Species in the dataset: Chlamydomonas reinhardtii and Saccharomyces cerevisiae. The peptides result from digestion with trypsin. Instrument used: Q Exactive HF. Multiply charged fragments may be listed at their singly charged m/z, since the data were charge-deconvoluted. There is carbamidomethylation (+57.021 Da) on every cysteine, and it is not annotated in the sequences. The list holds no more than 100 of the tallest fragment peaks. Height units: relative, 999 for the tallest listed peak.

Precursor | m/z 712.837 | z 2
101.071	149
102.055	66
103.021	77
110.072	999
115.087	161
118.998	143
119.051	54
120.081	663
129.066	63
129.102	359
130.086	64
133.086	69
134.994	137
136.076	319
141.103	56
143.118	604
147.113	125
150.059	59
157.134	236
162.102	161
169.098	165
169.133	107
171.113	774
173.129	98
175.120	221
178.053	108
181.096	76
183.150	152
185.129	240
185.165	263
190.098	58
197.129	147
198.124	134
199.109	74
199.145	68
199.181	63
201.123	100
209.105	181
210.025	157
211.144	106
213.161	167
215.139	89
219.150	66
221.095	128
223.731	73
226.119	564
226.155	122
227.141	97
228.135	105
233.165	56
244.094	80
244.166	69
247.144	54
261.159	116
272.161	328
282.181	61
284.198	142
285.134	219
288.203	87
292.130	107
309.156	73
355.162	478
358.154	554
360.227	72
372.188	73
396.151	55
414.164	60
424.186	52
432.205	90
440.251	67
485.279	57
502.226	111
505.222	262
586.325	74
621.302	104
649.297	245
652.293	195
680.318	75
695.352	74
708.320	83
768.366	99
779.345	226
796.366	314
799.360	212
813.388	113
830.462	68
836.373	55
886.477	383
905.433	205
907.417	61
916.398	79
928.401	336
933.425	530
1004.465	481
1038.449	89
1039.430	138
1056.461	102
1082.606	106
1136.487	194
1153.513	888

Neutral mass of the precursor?
It comes to 1423.659 Da, via (m/z − 1.00728) × 2.

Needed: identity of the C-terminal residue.
Methionine (M).

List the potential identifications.
#1 GLTPQEFFFHAM (confidence 0.99)

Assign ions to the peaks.
imm(H)	110.072
y9	1153.513
b2	171.113
imm(F)	120.081
a2	143.118
y3	358.154
internal PQE	355.162
y7	928.401
b3	272.161
internal PQEFFF	796.366
y4	505.222
internal PQEFF	649.297
y6	799.360
y5	652.293
y9-NH3	1136.487
imm(Q)	101.071
y8-NH3	1039.430
y2	221.095
internal PQEF	502.226
y8	1056.461
internal FFH	432.205
y8-H2O	1038.449
a3	244.166
internal LTPQ	440.251
imm(E)	102.055
y1	150.059
internal EFF	424.186

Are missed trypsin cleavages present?
It has none.

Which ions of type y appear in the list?
y1, y2, y3, y4, y5, y6, y7, y8 and y9.